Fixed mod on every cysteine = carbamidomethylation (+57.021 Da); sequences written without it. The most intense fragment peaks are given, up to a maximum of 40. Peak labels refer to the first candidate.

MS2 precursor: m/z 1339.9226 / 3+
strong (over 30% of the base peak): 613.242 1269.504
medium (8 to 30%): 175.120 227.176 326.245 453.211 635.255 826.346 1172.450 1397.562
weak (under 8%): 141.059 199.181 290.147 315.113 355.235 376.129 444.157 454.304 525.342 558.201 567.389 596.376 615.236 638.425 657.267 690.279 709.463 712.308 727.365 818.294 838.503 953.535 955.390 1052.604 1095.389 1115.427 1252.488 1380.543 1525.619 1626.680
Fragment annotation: y(1)+ (175.120) | y(2)+ (290.147) | y(3)+ (453.211) | y(4)+ (613.242) | y(5)+ (712.308) | y(7)+ (955.390) | y(8)+ (1115.427) | y(9)+ (1172.450) | y(10)+ (1269.504) | y(10)++ (635.255) | y(11)+ (1397.562) | y(12)+ (1525.619) | y(13)+ (1626.680) | b(2)+ (227.176) | b(3)+ (326.245) | b(6)+ (567.389) | b(7)+ (638.425) | b(8)+ (709.463) | b(9)+ (838.503) | b(10)+ (953.535) | b(11)+ (1052.604) | y(10)-NH3+ (1252.488) | y(11)-NH3+ (1380.543) | y(11)-H2O++ (690.279) | a(2)+ (199.181) | PGC internal (315.113) | TCN internal (376.129) | PGCE internal (444.157) | PGCEN internal (558.201) | PGCENV internal (657.267)
Best match: ILVLGAAAEDVWGDEQSDFTCNTQQPGCENVCYDR (almost certain)
Formula: C168H253N47O62S3; Precursor mass error: +5.2 ppm; Share of listed intensity explained: 87%; Cleavages seen: 20 of 34; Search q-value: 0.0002; Protein's organism: Homo sapiens; Neutral mass: 4016.746 Da; Stretches of unproven order: L4-A6, W12-N22, E29-N30

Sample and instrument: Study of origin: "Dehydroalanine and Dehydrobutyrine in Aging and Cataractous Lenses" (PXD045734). In terms of species, the sample is from Homo sapiens. Sample conditions: material: lens fiber cells; extract: urea-insoluble fraction; lens region: outer nucleus. For digestion, trypsin was used. Acquisition details: instrument Q Exactive, fragmentation HCD.